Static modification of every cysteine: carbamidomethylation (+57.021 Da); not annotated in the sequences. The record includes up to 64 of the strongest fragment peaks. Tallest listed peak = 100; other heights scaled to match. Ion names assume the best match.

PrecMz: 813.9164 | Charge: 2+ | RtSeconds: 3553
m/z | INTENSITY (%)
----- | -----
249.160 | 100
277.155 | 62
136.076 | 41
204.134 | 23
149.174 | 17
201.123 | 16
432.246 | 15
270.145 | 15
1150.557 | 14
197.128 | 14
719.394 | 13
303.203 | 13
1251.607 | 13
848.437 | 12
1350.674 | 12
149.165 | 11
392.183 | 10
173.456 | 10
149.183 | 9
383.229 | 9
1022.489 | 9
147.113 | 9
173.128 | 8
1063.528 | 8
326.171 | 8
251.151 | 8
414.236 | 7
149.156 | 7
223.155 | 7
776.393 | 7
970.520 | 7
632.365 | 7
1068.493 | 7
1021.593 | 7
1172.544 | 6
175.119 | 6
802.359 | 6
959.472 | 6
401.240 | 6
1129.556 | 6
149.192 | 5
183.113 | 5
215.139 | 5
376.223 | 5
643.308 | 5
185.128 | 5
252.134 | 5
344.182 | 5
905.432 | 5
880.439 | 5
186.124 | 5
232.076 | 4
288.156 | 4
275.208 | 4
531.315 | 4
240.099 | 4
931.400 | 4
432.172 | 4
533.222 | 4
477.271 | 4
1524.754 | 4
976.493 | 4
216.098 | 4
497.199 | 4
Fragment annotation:
y1: 147.11
y2: 204.13
y3: 303.20
y4: 432.25
y5: 531.32
y6: 632.37
y7: 719.39
y8: 848.44
y9: 976.49
y10: 1063.53
y11: 1150.56
y12: 1251.61
y13: 1350.67
b2: 277.16
b3: 376.22
b4: 477.27
y2-H2O: 186.12
y4-H2O: 414.24
y9-NH3: 959.47
a2: 249.16
int. VT-CO: 173.13
int. VT-H2O: 183.11
int. VT: 201.12
int. SQ: 216.10
int. VTS-H2O: 270.15
int. VTS: 288.16
int. IVTS: 401.24
int. SSQE: 432.17
imm. Y: 136.08
Call: YIVTSSQESTVEVGK 0.99
Modifications: none
Elemental formula: C70H115N17O27
Theoretical neutral mass: 1625.8148 Da
Precursor neutral mass: 1625.818 Da

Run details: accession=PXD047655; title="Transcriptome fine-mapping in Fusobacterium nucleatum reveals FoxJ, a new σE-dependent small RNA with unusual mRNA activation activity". The material is from Fusobacterium nucleatum subsp. nucleatum ATCC 23726. Recorded for this sample: strain: ATCC 23726; material: cells; genome: NZ_CP028109.1. Cleavage enzyme: trypsin. Fragmentation was carried out by HCD, with Orbitrap Fusion as the instrument.